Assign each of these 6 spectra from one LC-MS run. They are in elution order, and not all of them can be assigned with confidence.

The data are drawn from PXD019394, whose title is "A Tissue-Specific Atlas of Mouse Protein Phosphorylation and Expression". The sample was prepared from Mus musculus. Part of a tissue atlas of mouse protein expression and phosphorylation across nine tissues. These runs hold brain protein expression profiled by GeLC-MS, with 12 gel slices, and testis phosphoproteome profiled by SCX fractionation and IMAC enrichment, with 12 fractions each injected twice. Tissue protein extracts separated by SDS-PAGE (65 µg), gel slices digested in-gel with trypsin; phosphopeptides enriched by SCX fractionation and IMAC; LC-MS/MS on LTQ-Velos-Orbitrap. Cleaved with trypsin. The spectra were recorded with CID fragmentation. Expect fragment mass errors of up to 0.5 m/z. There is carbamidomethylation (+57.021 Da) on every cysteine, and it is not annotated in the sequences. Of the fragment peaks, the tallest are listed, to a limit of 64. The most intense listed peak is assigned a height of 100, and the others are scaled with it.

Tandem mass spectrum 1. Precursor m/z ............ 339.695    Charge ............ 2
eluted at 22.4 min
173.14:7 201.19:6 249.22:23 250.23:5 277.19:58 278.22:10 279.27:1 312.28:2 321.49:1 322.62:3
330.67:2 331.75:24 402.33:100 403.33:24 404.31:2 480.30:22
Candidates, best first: none found
Neutral mass: 677.375 Da

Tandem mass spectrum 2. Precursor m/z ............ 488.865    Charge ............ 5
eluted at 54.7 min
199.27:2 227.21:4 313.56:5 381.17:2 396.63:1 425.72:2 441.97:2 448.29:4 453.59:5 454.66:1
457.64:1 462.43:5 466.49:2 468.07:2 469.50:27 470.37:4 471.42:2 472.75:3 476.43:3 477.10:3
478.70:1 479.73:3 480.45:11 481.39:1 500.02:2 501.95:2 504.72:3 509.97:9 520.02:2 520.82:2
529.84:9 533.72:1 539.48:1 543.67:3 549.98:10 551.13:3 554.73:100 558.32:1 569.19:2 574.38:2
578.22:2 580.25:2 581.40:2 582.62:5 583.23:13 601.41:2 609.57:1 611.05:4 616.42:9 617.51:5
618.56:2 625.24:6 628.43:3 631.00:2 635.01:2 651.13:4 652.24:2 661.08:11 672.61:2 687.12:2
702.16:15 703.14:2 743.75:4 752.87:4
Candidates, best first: none found
Neutral mass: 2439.289 Da

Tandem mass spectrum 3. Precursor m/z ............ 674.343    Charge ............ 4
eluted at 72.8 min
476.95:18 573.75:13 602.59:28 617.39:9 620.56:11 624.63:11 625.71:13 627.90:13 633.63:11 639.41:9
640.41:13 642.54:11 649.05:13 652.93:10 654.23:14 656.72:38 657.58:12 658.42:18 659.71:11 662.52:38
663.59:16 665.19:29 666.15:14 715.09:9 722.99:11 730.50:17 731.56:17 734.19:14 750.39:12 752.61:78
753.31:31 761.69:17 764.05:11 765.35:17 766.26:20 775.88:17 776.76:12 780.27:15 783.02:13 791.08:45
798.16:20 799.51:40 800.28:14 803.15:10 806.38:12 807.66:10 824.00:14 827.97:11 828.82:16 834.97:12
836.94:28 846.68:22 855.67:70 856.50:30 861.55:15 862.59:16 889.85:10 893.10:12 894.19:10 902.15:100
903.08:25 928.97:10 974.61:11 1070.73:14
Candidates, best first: unassigned
Neutral mass: 2693.343 Da

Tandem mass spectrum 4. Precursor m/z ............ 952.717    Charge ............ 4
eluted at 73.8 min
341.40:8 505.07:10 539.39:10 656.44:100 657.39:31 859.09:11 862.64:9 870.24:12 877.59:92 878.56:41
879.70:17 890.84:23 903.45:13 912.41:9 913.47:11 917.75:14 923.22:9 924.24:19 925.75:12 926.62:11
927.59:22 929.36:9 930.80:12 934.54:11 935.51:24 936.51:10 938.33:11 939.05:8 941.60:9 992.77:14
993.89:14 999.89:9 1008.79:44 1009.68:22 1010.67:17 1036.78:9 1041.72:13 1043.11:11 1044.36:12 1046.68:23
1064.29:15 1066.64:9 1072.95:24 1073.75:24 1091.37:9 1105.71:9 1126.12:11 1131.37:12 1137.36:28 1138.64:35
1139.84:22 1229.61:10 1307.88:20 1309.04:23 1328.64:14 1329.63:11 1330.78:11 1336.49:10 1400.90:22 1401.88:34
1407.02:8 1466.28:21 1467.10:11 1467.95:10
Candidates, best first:
1) KAEEVVPPAM[+15.9949]YQFSQYVCQQTGLEMPQLPTPPK | very likely
Formula: C170H263N41O52S3
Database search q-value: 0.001
Protein match: MICOS complex subunit MIC13 (Micos13, Q8R404)
Neutral mass: 3806.839 Da
Annotated peaks: 656.44 = b6, 877.59 = y8, 1008.79 = y9, 878.56 = y8 iso1, 657.39 = b6 iso1, 1072.95 = b18 2+, 1400.90 = b24 2+, 1009.68 = y9 iso1, 1466.28 = b25 2+, 1307.88 = y12, 992.77 = b17 2+, 1044.36 = y18 2+, 1336.49 = b23 2+, 505.07 = y9 2+, 539.39 = y5, 341.40 = y3

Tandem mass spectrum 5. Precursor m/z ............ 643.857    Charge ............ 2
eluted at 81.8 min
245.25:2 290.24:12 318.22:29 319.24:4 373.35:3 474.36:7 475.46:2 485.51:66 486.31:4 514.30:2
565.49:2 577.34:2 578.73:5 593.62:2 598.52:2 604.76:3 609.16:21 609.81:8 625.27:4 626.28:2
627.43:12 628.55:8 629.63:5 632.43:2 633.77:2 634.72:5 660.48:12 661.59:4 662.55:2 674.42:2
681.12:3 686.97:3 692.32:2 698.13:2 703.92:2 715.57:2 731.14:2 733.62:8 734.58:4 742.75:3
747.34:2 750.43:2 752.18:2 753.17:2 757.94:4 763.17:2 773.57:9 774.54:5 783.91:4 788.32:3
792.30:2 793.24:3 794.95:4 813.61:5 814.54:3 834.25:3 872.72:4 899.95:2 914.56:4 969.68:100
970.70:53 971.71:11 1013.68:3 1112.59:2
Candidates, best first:
1) MWPVLWTVVR | near certain
Formula: C63H95N15O12S
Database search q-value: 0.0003
Protein match: Small integral membrane protein 12 (Smim12, Q78RX3)
Neutral mass: 1285.699 Da
Annotated peaks: 969.68 = y8, 485.51 = y8 2+, 970.70 = y8 iso1, 318.22 = b2, 290.24 = a2, 627.43 = b5, 660.48 = y5, 773.57 = y6, 474.36 = y4, 813.61 = b6, 774.54 = y6 iso1, 661.59 = y5 iso1, 914.56 = b7, 872.72 = y7, 373.35 = y3, 1013.68 = b8, 814.54 = b6 iso1, 514.30 = b4, 475.46 = y4 iso1, 1112.59 = b9

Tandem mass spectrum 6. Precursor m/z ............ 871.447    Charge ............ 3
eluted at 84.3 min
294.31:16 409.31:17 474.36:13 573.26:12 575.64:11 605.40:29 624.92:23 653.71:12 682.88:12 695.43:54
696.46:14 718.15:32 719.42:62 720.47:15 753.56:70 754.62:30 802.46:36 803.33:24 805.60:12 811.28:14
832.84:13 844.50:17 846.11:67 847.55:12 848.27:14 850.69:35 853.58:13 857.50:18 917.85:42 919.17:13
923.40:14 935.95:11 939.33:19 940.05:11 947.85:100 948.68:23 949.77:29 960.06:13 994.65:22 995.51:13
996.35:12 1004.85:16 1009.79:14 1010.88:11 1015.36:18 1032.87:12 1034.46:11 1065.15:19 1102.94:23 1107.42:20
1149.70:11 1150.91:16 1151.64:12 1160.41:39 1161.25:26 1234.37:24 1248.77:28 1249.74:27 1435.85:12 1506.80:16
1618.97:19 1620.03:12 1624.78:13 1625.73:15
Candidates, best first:
1) IPGSINIPLDEVGEALQM[+15.9949]NPVDFK | very likely
Formula: C116H186N28O38S
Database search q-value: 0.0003
Protein match: Thiosulfate sulfurtransferase/rhodanese-like domain-containing protein 3 (Tstd3, Q9D0B5)
Neutral mass: 2611.319 Da
Annotated peaks: 947.85 = b18 2+, 753.56 = b15 2+, 719.42 = y6, 695.43 = b7, 1160.41 = b22 2+, 718.15 = b14 2+, 605.40 = y5, 1248.77 = b12, 1249.74 = b12 iso1, 1102.94 = b21 2+, 624.92 = b12 2+, 994.65 = y8, 1618.97 = b16, 409.31 = y3, 294.31 = y2, 1004.85 = b19 2+, 720.47 = y6 iso1, 696.46 = b7 iso1, 995.51 = y8 iso1, 1620.03 = b16 iso1, 653.71 = b13 2+, 682.88 = y12 2+, 1149.70 = b11